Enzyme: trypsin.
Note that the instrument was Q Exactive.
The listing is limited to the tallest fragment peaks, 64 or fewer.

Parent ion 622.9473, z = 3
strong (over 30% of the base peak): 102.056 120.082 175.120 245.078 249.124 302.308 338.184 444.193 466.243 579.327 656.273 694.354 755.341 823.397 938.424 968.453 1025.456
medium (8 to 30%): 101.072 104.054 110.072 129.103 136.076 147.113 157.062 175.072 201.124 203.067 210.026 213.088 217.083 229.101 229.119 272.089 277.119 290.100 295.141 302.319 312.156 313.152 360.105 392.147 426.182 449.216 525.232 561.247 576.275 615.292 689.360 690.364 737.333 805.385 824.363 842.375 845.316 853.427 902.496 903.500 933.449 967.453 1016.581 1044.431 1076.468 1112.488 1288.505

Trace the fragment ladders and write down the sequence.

The precursor m/z of 622.9473 at charge 3+ translates to a neutral mass of 1865.820 Da.

We read the y series from the C-terminus, starting from water plus a proton (19.018):
y1 175.120: +156.102 = R
y2 338.184: +163.064 = Y
y3 466.243: +128.059 = Q
y4 579.327: +113.084 = L/I
y5 694.354: +115.027 = D
y6 823.397: +129.043 = E
y7 938.424: +115.027 = D
y8 1025.456: +87.032 = S
y9 1112.488: +87.032 = S
Interval from the last y ion to the full peptide (MH+): 754.34 = a gap, not read here

b ions read from the N-terminal end; the starting point is a proton (1.007):
b2 229.101: +228.094 = a gap that fits D + L/I, or E + V, or M + P, or N + N (order open)
b4 444.193: +215.092 = a gap that fits N + T, or Q + S (order open)
b6 656.273: +212.080 = a gap that fits D + P (order open)
b7 755.341: +99.068 = V
b8 842.375: +87.034 = S
b10 1044.431: +202.056 = a gap that fits D + S (order open)
b12 1288.505: +244.074 = a gap that fits D + E, or M(+15.99) + P (order open)

These steps get as far as <gap 228.094><gap 215.092><gap 212.080>VSSDEDLQYR, leaving the gaps open. Mass does not tell L from I, so L stands for either.

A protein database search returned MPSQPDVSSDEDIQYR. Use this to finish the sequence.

228.094: MP, 228.093 by calculation
215.092: SQ, 215.091 by calculation
212.080: PD, 212.080 by calculation
Total: 1865.810 Da calculated, 1865.820 Da from the precursor.

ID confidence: fairly high, 95%
Peak identities:
m/z 101.07: imm(Q)
m/z 102.06: imm(E)
m/z 104.05: imm(M)
m/z 136.08: imm(Y)
m/z 157.06: internal SS-18
m/z 175.07: internal SS
m/z 175.12: y1
m/z 201.12: internal DI-28
m/z 203.07: internal SD
m/z 213.09: internal PD
m/z 217.08: internal DE-28
m/z 229.10: b2
m/z 229.12: internal DI
m/z 245.08: internal DE
m/z 272.09: internal SSD-18
m/z 290.10: internal SSD
m/z 295.14: internal PSQ-18
m/z 312.16: internal PDV
m/z 313.15: internal PSQ
m/z 338.18: y2
m/z 360.11: internal DED
m/z 426.18: b4-18
m/z 444.19: b4
m/z 449.22: y3-17
m/z 466.24: y3
m/z 525.23: internal PSQPD
m/z 579.33: y4
m/z 656.27: b6
m/z 694.35: y5
m/z 737.33: b7-18
m/z 755.34: b7
m/z 805.39: y6-18
m/z 823.40: y6
m/z 824.36: b8-18
m/z 842.38: b8
m/z 938.42: y7
m/z 1025.46: y8
m/z 1044.43: b10
m/z 1112.49: y9
m/z 1288.51: b12